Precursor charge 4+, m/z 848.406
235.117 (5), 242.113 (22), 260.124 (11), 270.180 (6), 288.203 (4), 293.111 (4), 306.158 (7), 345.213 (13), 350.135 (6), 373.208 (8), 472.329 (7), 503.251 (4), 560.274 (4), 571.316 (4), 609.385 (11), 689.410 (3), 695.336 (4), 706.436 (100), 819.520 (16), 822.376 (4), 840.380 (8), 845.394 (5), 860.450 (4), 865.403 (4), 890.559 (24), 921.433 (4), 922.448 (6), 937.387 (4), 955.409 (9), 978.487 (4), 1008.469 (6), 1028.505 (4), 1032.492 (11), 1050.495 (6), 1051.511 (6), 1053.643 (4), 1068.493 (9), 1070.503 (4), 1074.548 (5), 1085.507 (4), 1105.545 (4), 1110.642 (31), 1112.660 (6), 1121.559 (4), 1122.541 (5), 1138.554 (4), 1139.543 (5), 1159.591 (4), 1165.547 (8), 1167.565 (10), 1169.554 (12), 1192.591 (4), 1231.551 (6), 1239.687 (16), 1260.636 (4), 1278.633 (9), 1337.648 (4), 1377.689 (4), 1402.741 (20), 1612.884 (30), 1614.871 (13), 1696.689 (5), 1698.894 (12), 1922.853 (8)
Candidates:
#1 SLHGHNHFVSDVVM(ox)SSDGLYALSGSWDSTLR	weak, 60%
Precursor neutral mass: 3389.595 Da
Interpreted peaks: 288.203 = y2; 921.433 = y8; 1008.469 = y9; 1121.559 = y10; 1192.591 = y11; 1231.551 = b11; 1922.853 = b18; 1337.648 = y12-H2O

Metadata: Species sampled: Schistosoma mansoni. Recorded for this sample: material: male posterior third (back end); time: adult, 45 days after mouse infection; sex: male. Cleaved with trypsin.